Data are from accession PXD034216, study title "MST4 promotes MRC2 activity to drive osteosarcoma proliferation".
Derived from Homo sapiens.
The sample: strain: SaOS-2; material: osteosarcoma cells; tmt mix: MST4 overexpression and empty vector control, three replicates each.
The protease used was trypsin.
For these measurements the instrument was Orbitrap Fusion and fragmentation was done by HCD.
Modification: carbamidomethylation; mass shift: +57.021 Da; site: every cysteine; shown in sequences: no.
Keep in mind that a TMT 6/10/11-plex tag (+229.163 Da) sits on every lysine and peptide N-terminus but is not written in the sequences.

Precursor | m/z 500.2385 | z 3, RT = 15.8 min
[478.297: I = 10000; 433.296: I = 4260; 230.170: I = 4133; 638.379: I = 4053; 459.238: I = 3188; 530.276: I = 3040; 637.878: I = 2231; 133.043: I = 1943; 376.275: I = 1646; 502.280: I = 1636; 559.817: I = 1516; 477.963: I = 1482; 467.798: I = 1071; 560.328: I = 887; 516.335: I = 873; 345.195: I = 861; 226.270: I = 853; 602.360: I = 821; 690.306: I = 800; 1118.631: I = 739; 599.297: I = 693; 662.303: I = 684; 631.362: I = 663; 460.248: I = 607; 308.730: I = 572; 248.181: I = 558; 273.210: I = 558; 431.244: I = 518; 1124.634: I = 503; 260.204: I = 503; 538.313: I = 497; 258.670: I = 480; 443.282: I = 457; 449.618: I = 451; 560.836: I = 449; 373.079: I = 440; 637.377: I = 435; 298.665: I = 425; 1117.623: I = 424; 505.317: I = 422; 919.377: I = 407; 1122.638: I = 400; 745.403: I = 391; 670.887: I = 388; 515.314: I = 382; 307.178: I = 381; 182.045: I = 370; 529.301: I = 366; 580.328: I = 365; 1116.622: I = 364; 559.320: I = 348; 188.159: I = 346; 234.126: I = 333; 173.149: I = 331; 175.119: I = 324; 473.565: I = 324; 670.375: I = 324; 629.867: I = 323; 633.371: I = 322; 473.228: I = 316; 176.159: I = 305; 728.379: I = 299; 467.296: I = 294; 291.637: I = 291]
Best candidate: DNACNDM[+15.9949]GK
Estimated probability: 0.99
Mods: oxidation on M7; Molecular formula: C53[13C]8H101N15[15N]2O22S2; Intensity explained: 38%; Cleavages seen: 7 of 8; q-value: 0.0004; Protein: Protein C10 (C12orf57, Q99622); Protein's organism: Homo sapiens
Ions assigned: 133.043 imm(C(cam)), 230.170 cleaved tag, 345.195 b1, 376.275 y1, 431.244 a2, 433.296 y2, 459.238 b2, 502.280 a3, 516.335 y3-CH4SO, 530.276 b3, 580.328 y3, 631.362 y4-CH4SO, 690.306 b4, 745.403 y5-CH4SO, 919.377 b6